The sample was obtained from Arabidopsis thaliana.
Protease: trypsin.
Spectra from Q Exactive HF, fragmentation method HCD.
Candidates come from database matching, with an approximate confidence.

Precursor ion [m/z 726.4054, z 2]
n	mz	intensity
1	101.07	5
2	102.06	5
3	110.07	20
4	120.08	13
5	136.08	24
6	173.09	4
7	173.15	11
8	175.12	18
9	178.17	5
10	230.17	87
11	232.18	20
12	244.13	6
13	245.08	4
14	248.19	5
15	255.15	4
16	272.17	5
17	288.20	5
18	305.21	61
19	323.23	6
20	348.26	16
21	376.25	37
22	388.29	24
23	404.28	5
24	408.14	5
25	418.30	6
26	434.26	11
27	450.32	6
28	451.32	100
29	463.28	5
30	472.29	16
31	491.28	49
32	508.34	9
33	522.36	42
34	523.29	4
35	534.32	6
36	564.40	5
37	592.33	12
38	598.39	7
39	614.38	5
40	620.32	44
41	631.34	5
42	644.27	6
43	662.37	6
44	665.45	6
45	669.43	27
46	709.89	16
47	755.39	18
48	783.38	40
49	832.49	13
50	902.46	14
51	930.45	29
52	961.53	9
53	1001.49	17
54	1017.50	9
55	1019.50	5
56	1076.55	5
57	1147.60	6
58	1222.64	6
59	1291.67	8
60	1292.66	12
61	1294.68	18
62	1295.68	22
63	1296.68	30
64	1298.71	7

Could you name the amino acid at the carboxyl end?
K, lysine.

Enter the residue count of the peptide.
Peptide length = 7 residues.

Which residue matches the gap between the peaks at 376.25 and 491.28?
The observed gap, 115.03, agrees with the residue mass of aspartate (D), 115.03.

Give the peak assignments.
y1 +K(tmtpro) = 451.32 | y2 +A = 522.36 | y3 +F = 669.43 | y4 +Y = 832.49 | y5 +E = 961.53 | y6 +D = 1076.55 | b1 +(tmtpro)-A = 376.25 | b2 +D = 491.28 | b3 +E = 620.32 | b4 +Y = 783.38 | b5 +F = 930.45 | b6 +A = 1001.49 | a1 = 348.26 | a2 = 463.28 | a3 = 592.33 | a4 = 755.39 | a5 = 902.46 | int DE = 245.08 | int DEY = 408.14 | imm. E = 102.06 | imm. F = 120.08 | imm. Y = 136.08 | intact tag = 305.21

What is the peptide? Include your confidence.
(tmtpro)-ADEYFAK(tmtpro)
How sure: 99%

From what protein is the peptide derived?
Large ribosomal subunit protein uL15c (RPL15, P25873), residues 254 to 260 (shared; other genes: 1).